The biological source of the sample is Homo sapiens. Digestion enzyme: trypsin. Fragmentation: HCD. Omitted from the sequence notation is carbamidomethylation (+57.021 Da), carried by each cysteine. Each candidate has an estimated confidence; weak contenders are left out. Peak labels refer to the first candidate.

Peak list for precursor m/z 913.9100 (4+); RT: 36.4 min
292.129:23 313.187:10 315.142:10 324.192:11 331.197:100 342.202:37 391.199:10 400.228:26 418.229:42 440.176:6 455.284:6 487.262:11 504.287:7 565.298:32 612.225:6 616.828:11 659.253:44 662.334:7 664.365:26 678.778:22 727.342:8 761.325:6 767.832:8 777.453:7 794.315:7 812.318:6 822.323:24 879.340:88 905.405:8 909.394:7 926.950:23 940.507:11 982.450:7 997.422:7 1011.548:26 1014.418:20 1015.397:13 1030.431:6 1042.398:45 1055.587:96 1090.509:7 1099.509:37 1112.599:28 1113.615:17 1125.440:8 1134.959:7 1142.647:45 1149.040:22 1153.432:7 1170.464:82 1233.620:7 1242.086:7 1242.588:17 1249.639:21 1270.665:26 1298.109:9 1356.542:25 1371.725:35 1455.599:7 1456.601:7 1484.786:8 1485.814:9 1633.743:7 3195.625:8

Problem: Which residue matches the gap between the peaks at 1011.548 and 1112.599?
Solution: The step is 101.051; threonine (T) has residue mass 101.048 and matches it.

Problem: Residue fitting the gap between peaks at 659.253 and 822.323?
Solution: The peaks are 163.070 apart, matching tyrosine (Y) with residue mass 163.063.

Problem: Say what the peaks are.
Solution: [(331.197, "y3 +PSK"), (418.229, "y4 +S"), (565.298, "y5 +F"), (664.365, "y6 +V"), (777.453, "y7 +L"), (940.507, "y8 +Y"), (1011.548, "y9 +A"), (1112.599, "y10 +T"), (926.950, "y16^2"), (1099.509, "y19^2 +SEE"), (1149.040, "y20^2 +V"), (1242.086, "y21^2 +W"), (315.142, "b2 +[Carbamyl]-DR"), (659.253, "b5 +SPC"), (822.323, "b6 +Y"), (879.340, "b7 +G"), (440.176, "b7^2"), (1042.398, "b8 +Y"), (1170.464, "b9 +Q"), (1356.542, "b10 +W"), (678.778, "b10^2"), (1455.599, "b11 +V"), (313.187, "y3-18"), (1090.509, "y19-18^2"), (1153.432, "b9-17"), (1125.440, "b18-17^2"), (292.129, "internal-YQ"), (1242.588, "y21^2 isotope"), (1456.601, "b11 isotope")]

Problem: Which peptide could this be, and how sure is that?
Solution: [Carbamyl]-DRSPCYGYQWVSEEHEEAHHTAYLVFSPSK 99%